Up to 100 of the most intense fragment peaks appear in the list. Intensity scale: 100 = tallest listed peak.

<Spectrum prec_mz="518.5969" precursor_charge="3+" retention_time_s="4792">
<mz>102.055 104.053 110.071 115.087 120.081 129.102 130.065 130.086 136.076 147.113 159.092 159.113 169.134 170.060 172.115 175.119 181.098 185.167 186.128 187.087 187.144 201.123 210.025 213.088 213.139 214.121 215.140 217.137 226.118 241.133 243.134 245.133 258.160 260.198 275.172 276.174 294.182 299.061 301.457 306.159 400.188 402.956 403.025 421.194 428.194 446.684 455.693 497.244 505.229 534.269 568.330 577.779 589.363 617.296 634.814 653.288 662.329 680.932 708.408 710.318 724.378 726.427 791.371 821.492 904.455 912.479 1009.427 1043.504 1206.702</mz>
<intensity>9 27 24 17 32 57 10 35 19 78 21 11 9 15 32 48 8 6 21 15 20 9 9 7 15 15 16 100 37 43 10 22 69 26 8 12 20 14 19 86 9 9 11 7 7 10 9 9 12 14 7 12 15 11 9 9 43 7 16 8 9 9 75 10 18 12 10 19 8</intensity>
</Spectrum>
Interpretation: WVPQMADHTEVLK
Chance of being right: 0.99
Next best: n/a
Mods: none; Formula: C70H108N18O20S; Calculated mass: 1552.7708 Da; Precursor error: -1.2 ppm; Share of listed intensity explained: 31%; Backbone bonds with an ion: 7 of 12; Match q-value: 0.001; Measured neutral mass: 1552.769 Da
Explained peaks: y1 (147.113), a2 (258.160), y1-H2O (129.102), y1-NH3 (130.086), imm M (104.053), y2 (260.198), imm H (110.071), imm W (159.092), y9 (1043.504), y6-H2O (708.408), y5 (589.363), y8 (912.479), y10-NH3²⁺ (577.779), y6 (726.427), imm E (102.055), y11²⁺ (634.814), PQMA internal (428.194)
Apparently also in the isolation window: MLEQLDMR [z=2] - y1 (175.119), b2 (245.133), y2 (306.159), y4 (534.269), y5 (662.329), y6 (791.371), y7 (904.455)

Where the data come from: Organism: Sus scrofa domesticus. The sample was digested using trypsin. The spectra come from Q Exactive HF, and fragmentation was by HCD.